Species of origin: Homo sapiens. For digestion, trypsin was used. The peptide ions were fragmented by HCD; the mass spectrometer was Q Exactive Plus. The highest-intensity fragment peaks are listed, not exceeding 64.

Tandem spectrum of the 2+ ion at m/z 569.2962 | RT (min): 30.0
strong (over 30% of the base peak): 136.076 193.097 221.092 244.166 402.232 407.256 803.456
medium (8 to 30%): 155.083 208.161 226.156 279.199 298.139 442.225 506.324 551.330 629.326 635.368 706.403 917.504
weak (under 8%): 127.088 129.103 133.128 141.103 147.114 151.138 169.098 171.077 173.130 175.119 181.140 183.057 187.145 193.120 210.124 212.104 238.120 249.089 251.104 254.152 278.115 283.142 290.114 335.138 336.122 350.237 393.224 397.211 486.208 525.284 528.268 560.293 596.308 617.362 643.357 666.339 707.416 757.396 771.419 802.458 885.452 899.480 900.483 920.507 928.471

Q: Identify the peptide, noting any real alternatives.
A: GYNPAEVGAAGK[Label:2H(4)] (confidence 0.99)

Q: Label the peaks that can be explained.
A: 193.10 -> a2, 803.46 -> y9, 136.08 -> imm. Y, 402.23 -> y9^2, 407.26 -> y5, 221.09 -> b2, 635.37 -> y7, 706.40 -> y8, 506.32 -> y6, 917.50 -> y10, 298.14 -> internal-PAE, 279.20 -> y3, 208.16 -> y2, 335.14 -> b3, 169.10 -> internal-PA, 151.14 -> y1, 212.10 -> internal-NP, 141.10 -> internal-PA-28, 133.13 -> y1-18, 397.21 -> internal-PAEV, 560.29 -> precursor-18^2, 350.24 -> y4, 278.12 -> internal-YN, 393.22 -> y9-18^2, 283.14 -> internal-NPA, 617.36 -> y7-18

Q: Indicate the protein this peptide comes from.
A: Translation initiation factor eIF2B subunit epsilon (EIF2B5, Q13144), residues 482 to 493.

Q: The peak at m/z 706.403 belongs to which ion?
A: The ion y8 gives the peak at m/z 706.403; it corresponds to the last 8 residues (AEVGAAGK), charge 1+.